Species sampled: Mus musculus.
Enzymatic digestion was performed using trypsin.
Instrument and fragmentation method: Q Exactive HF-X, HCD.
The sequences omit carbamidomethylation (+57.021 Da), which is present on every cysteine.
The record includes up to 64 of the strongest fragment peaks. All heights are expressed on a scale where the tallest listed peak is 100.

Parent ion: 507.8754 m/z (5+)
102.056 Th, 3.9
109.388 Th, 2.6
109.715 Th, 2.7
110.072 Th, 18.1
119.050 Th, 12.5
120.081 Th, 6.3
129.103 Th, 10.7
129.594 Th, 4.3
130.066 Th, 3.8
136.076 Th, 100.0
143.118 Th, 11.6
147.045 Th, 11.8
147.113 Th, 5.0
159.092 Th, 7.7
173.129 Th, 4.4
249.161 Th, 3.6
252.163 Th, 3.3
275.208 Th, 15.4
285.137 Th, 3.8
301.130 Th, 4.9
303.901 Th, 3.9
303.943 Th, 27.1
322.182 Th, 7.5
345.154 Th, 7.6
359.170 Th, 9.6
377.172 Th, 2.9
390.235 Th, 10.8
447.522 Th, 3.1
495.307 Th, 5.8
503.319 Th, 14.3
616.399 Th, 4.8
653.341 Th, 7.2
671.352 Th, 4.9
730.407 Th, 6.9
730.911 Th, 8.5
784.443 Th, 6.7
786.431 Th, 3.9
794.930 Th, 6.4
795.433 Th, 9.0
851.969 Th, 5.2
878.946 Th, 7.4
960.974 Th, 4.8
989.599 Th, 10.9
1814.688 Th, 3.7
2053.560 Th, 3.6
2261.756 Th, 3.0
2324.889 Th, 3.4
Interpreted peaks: 147.113 (y1 +K), 275.208 (y2 +K), 390.235 (y3 +D), 503.319 (y4 +L), 252.163 (y4^2), 616.399 (y5 +L), 989.599 (y8 +PLY), 495.307 (y8^2), 730.407 (y11^2 +WFH), 794.930 (y12^2 +E), 878.946 (b14^2), 129.103 (y1-H2O), 129.594 (y2-NH3^2), 285.137 (internal FH), 301.130 (internal YH), 102.056 (imm E), 110.072 (imm H), 120.081 (imm F), 136.076 (imm Y), 159.092 (imm W), 730.911 (y11^2 iso1), 795.433 (y12^2 iso1)
Proposed sequence: YGLYHSLLEWFHPLYLLDKK - fairly confident, 90%
Elemental formula: C126H179N27O29; Calculated mass: 2534.3362 Da; Error: +1.7 ppm; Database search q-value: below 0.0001; Taxon: Mus musculus; Order not shown by the fragments: Y1-L8, W10-H12, P13-L14